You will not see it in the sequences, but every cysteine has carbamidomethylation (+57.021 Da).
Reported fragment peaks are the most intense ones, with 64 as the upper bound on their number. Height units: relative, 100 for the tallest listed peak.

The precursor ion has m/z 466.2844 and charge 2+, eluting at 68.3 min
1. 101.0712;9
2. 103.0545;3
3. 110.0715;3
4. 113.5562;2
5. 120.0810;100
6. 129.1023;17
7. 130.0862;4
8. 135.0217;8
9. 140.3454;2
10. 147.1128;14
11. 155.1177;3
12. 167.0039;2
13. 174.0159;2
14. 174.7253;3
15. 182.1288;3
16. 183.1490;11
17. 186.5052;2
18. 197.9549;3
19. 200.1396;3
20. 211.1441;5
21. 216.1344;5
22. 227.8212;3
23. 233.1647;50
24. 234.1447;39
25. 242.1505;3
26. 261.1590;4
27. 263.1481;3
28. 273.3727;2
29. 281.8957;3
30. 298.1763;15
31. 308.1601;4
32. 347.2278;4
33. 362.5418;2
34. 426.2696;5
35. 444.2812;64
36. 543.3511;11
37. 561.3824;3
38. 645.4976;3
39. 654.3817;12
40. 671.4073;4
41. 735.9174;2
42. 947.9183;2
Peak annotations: 120.0810: Imm-F, 444.2812: y4+, 233.1647: a2+, 234.1447: y2+, 129.1023: y1-H2O+, 298.1763: internal-PLS, 147.1128: y1+, 654.3817: y6-NH3+, 183.1490: internal-PL-CO, 543.3511: y5+, 101.0712: Imm-Q, 216.1344: y2-H2O+, 211.1441: internal-PL, 426.2696: y4-H2O+, 671.4073: y6+, 130.0862: y1-NH3+, 347.2278: y3+, 261.1590: b2+, 242.1505: internal-IQ
Sequence: FIQVPLSK [99%]
PTMs: none
Theoretical neutral mass: 930.5539 Da
Precursor mass error: +0.4 ppm
Protein: Beta-1,3-galactosyl-O-glycosyl-glycoprotein beta-1,6-N-acetylglucosaminyltransferase 3 (Gcnt3, Q5JCT0)
Location: 119-126
Organism: Mus musculus
Neutral mass: 930.554 Da
Order not shown by the fragments: F1-I2

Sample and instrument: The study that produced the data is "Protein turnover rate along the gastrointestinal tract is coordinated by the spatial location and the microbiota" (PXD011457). Taxon: Mus musculus. Experimental condition: fraction: SAX fraction pH 11. Enzyme used for proteolysis: trypsin. The peptide ions were fragmented by HCD.